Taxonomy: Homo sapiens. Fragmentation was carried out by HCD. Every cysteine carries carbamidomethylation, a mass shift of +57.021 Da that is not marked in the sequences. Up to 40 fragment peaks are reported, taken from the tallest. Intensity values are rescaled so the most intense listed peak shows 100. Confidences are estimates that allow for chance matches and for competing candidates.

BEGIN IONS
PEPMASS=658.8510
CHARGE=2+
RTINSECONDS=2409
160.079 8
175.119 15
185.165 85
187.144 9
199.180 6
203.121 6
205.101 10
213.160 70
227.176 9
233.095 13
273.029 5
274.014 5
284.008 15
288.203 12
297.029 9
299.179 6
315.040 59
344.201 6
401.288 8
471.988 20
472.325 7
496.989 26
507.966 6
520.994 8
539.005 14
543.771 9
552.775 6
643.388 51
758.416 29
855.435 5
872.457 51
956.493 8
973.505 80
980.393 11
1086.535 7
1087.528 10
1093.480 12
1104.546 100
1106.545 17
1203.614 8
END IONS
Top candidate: IVMTNDGNAILR
How sure: 0.99
Mods: none
Monoisotopic mass: 1315.6918 Da
Precursor error: -3.3 ppm
Explained intensity: 71%
Bonds covered: 10 of 11
Organism: Homo sapiens
Measured neutral mass: 1315.687 Da
Order not fixed by the main ion series: G7-N8
Identified fragments: 1104.546 is y10 | 185.165 is a2 | 973.505 is y9 | 213.160 is b2 | 643.388 is y6 | 872.457 is y8 | 758.416 is y7 | 175.119 is y1 | 233.095 is internal MT | 288.203 is y2 | 1087.528 is y10-NH3 | 205.101 is internal MT-CO | 543.771 is y10-H2O++ | 227.176 is internal IL | 1203.614 is y11 | 401.288 is y3 | 472.325 is y4 | 1086.535 is y10-H2O | 199.180 is internal IL-CO | 552.775 is y10++ | 344.201 is b3 | 855.435 is y8-NH3